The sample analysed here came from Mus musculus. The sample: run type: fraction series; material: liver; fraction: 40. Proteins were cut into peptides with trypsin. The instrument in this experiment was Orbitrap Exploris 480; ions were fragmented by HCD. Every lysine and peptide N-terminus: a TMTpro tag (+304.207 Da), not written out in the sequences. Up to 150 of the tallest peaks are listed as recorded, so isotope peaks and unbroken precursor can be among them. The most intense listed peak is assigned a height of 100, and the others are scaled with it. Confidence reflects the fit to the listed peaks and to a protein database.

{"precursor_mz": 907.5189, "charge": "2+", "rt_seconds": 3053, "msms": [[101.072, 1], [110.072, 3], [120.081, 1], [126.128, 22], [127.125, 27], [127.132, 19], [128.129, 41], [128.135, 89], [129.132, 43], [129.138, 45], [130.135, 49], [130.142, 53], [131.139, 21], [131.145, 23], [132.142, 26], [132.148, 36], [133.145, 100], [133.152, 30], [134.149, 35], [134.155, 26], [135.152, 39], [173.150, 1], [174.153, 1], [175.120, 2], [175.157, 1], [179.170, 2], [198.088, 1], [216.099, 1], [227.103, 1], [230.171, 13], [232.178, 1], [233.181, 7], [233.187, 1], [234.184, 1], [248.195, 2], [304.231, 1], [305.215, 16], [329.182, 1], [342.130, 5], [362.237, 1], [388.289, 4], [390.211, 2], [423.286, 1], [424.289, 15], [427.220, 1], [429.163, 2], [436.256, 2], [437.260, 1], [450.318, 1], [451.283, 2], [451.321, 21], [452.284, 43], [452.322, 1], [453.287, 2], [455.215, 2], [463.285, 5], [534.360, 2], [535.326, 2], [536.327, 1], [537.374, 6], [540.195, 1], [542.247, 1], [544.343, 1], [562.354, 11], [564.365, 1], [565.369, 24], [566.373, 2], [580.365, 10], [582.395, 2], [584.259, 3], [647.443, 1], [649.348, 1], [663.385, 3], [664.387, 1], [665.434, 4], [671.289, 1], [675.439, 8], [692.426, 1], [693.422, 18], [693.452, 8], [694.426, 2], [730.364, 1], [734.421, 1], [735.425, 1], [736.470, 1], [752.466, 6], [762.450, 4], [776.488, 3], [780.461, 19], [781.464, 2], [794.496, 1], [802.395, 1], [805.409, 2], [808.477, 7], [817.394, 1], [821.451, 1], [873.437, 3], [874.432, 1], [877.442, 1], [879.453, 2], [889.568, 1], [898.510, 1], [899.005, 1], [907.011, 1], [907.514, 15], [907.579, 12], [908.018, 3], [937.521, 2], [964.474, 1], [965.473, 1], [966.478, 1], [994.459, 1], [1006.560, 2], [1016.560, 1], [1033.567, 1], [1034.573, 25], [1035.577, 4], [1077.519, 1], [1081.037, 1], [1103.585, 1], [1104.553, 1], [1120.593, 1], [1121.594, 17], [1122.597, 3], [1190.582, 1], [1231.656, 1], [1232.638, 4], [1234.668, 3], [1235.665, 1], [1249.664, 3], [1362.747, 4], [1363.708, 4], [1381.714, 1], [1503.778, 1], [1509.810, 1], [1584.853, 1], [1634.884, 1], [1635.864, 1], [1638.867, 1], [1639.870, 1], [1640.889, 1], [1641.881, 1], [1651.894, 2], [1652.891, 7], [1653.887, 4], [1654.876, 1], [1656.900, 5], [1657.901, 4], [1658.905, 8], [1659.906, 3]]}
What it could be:
1) FIQSPEDLEK [secure, 99%]
Calculated mass: 1813.0119 Da; Error: +6.3 ppm; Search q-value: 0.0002; Neutral mass: 1813.023 Da; Order taken from the database: none
Peak annotations: reporter ion (133.145) | reporter ion (128.135) | reporter ion (130.142) | reporter ion (130.135) | reporter ion (129.138) | reporter ion (129.132) | b1 (452.284) | reporter ion (128.129) | reporter ion (135.152) | reporter ion (132.148) | reporter ion (134.149) | reporter ion (133.152) | reporter ion (127.125) | reporter ion (134.155) | reporter ion (132.142) | y6 (1034.573) | b2 (565.369) | reporter ion (131.145) | reporter ion (126.128) | reporter ion (131.139) | y1 (451.321) | b4 (780.461) | reporter ion (127.132) | b3 (693.422) | b7 (1121.594) | tag ion (305.215) | a1 (424.289) | precursor^2+ (907.514) | y2-H2O (562.354) | y2 (580.365) | y3-H2O (675.439) | y3 (693.452) | y4 (808.477) | a2 (537.374) | a4 (752.466) | PED internal (342.130) | a3 (665.434) | b4-H2O (762.450) | y8-NH3 (1232.638) | b9 (1363.708) | y9 (1362.747) | y6 13C (1035.577) | precursor^2+ 13C (908.018) | y8 (1249.664) | b7 13C (1122.597) | b8 (1234.668) | PEDLE internal (584.259) | b6 (1006.560) | SPED internal (429.163) | y5 (937.521) | b1 13C (453.287) | b3 13C (694.426) | PEDL internal (455.215) | b4 13C (781.464) | b2 13C (566.373) | QS internal (216.099) | y8-H2O (1231.656) | precursor-H2O^2+ (898.510) | b7-NH3 (1104.553) | PE internal (227.103) | imm Q (101.072) | y6-H2O (1016.560) | imm F (120.081) | y1 13C (452.322) | QS-H2O internal (198.088) | b8 13C (1235.665) | precursor-H2O^2+ 13C (899.005) | IQS internal (329.182)